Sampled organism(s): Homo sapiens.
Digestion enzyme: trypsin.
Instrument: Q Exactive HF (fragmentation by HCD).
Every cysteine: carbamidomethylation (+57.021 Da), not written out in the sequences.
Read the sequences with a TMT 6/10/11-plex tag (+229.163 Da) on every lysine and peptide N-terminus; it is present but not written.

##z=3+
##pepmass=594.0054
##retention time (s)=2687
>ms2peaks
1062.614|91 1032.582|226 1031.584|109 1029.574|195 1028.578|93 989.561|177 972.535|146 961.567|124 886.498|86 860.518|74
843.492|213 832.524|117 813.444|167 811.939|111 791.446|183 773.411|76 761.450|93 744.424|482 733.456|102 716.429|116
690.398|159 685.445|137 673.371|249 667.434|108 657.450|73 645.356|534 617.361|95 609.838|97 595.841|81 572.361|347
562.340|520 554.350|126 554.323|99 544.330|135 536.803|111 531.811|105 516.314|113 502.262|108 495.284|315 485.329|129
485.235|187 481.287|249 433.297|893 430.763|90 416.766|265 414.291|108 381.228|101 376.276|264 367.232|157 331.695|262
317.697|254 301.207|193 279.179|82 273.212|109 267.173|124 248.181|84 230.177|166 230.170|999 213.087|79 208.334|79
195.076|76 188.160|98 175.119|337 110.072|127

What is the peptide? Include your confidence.
- FREVVETQEGK, 99%

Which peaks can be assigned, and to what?
mz,ion
230.170,intact tag
267.173,b2 2+
331.695,b3 2+
376.276,y1
381.228,b4 2+
430.763,b5 2+
433.297,y2
495.284,b6 2+
516.314,b2-NH3
536.803,b7-H2O 2+
544.330,y3-H2O
562.340,y3
609.838,b8 2+
645.356,b3-NH3
673.371,y4-NH3
690.398,y4
733.456,a4
744.424,b4-NH3
761.450,b4
791.446,y5
832.524,a5
843.492,b5-NH3
860.518,b5
961.567,a6
972.535,b6-NH3
989.561,b6

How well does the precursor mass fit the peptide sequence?
Theoretical m/z 594.0050; mass error +0.6 ppm.

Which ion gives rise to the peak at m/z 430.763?
Ion: b5 2+. m/z: 430.763. Corresponds to the first 5 residues (FREVV), charge 2+.

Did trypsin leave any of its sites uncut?
The missed-cleavage count is 1, with no cut after R2.

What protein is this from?
Large ribosomal subunit protein mL66 (MRPS18A, Q9NVS2), residues 35 to 45.